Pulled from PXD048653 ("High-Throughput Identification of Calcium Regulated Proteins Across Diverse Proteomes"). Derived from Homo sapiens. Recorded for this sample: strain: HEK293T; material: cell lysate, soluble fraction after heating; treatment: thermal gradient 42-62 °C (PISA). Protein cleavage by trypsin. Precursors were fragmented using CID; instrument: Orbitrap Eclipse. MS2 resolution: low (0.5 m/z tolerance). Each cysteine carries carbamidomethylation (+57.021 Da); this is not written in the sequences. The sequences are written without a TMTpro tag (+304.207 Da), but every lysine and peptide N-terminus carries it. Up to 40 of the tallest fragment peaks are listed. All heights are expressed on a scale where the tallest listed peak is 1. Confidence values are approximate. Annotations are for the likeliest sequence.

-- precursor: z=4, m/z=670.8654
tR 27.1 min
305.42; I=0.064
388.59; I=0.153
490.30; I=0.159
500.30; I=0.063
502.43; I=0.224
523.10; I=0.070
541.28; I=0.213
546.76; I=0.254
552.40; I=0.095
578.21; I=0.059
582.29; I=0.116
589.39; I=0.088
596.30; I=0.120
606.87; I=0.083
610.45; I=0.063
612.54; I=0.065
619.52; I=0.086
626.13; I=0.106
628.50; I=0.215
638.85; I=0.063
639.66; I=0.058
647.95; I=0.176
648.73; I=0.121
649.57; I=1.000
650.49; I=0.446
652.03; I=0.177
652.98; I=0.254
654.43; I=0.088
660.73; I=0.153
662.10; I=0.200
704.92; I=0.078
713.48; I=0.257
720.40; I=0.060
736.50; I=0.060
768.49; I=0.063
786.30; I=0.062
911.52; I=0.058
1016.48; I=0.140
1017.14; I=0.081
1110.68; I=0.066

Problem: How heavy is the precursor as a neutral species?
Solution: Using (m/z − 1.00728) × 4, the mass is 2679.432 Da.

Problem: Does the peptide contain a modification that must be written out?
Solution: The answer is no.

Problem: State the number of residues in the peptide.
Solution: The peptide is 17 residues long.

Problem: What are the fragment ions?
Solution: y(3) +PTK (649.57) | y(6)^2+ +SSK (628.50) | y(9)^2+ +NNS (786.30) | b(4) (736.50) | b(8) (1110.68) | b(11)^2+ +NNS (713.48) | y(2) or b(2) (552.40) | b(14)^2+ or y(14)^2+ (1016.48) | y(3) isotope (650.49)

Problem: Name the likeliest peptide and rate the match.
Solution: CSPSSSSINNSSSKPTK
Probability: 0.99

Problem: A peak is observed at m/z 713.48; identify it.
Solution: The signal at m/z 713.48 is annotated b(11)^2+: the first 11 residues (CSPSSSSINNS), charge 2+.